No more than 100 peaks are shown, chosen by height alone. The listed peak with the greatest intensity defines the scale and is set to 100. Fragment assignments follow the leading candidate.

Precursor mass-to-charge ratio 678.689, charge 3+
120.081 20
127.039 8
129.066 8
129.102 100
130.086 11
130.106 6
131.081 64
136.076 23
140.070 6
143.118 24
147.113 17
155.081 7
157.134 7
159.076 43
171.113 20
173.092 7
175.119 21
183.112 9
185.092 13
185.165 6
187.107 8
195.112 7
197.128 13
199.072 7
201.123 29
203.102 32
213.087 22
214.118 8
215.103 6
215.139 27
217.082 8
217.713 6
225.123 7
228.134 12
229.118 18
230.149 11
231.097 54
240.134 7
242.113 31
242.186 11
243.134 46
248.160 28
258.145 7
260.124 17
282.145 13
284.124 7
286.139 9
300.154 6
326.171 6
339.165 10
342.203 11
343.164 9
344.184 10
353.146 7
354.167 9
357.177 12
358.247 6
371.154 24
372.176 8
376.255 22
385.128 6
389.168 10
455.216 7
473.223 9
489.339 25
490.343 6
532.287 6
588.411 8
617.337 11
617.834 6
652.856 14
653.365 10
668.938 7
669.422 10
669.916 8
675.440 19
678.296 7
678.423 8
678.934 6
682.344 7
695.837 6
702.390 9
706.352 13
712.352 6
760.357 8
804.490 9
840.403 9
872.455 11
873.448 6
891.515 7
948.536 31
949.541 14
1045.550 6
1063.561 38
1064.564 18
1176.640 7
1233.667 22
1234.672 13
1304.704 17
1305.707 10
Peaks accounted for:
m/z 147.113: y1 +K
m/z 248.160: y2 +T
m/z 376.255: y3 +K
m/z 489.339: y4 +L
m/z 588.411: y5 +V
m/z 675.440: y6 +S
m/z 891.515: y8 +SE
m/z 948.536: y9 +G
m/z 1063.561: y10 +D
m/z 532.287: y10(2+)
m/z 1176.640: y11 +L
m/z 1233.667: y12 +G
m/z 617.337: y12(2+)
m/z 1304.704: y13 +A
m/z 652.856: y13(2+)
m/z 702.390: y14(2+) +V
m/z 159.076: b2 +SA
m/z 260.124: b3 +T
m/z 389.168: b4 +E
m/z 129.102: y1-H2O
m/z 130.086: y1-NH3
m/z 230.149: y2-H2O
m/z 358.247: y3-H2O
m/z 1045.550: y10-H2O
m/z 242.113: b3-H2O
m/z 371.154: b4-H2O
m/z 712.352: b7-H2O
m/z 840.403: b9-H2O
m/z 131.081: a2
m/z 228.134: int(VAG)
m/z 282.145: int(EVA-H2O)
m/z 286.139: int(GLD)
m/z 300.154: int(EVA)
m/z 326.171: int(TEI-H2O)
m/z 342.203: int(IEV)
m/z 343.164: int(GLDG)
m/z 344.184: int(TEI)
m/z 354.167: int(EIE-H2O)
m/z 357.177: int(EVAG)
m/z 372.176: int(EIE)
m/z 473.223: int(TEIE)
m/z 130.106: y1-H2O isotope
m/z 490.343: y4 isotope
m/z 617.834: y12(2+) isotope
m/z 949.541: y9 isotope
m/z 1064.564: y10 isotope
m/z 1234.672: y12 isotope
m/z 1305.707: y13 isotope
Putative peptide: SATEIEVAGLDGSESVLKTK
Confidence: 99%
Modified residues: none
Calculated monoisotopic mass: 2033.0528 Da
Matched intensity: 55%
Precursor neutral mass: 2033.045 Da

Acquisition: Proteolysis: trypsin. For these measurements the instrument was Q Exactive and fragmentation was done by HCD.